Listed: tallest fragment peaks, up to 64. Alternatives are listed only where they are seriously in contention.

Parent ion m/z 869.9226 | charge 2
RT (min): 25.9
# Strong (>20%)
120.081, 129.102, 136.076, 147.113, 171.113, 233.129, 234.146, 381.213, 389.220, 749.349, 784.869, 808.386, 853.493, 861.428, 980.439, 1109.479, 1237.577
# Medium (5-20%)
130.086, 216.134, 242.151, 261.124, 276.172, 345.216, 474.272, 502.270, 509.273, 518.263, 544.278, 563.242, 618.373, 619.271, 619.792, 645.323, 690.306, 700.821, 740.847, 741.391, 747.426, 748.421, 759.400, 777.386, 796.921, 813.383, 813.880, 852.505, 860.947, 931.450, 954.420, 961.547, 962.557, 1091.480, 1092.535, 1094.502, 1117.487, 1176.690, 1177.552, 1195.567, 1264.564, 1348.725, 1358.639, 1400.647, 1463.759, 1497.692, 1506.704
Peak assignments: immonium F (120.081); y1-H2O (129.102); y1-NH3 (130.086); immonium Y (136.076); y1 (147.113); b2 (171.113); y2-H2O (216.134); internal PY-CO (233.129); y2 (234.146); b3 (242.151); internal PY (261.124); y3 (381.213); internal PYK (389.220); a5 (474.272); b5 (502.270); internal PYKE (518.263); y4 (544.278); y5 (645.323); internal PYKEGD (690.306); y11++ (700.821); b7-H2O (741.391); y12++ (749.349); b7 (759.400); y13++ (784.869); y6 (808.386); y14++ (813.383); y14++ M+1 (813.880); b9 (931.450); y8 (980.439); y9-H2O (1091.480); y9 (1109.479); b11-H2O (1177.552); b11 (1195.567); y10 (1237.577); b12 (1358.639); y11 (1400.647); y12 (1497.692)
Best match: LGAPYKEGDYTYFSK [almost certain]
Theoretical neutral mass: 1737.8250 Da | Bond coverage: 13 of 14 | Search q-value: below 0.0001 | From protein: prolyl oligopeptidase (Celly_1179, F0RG41) | Protein positions: 99-113 | Species: Cellulophaga lytica | Order not fixed by the main ion series: G8-D9

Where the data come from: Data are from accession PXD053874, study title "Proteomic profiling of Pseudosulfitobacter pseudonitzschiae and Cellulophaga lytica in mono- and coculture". Species listed for the study: Cellulophaga lytica and Pseudosulfitobacter pseudonitzschiae. Recorded for this sample: material: cells from agar colonies; medium: RMAR agar (1.2% agar). The digesting enzyme was trypsin. Peptides were fragmented with HCD and the spectra were recorded on Orbitrap Exploris 480.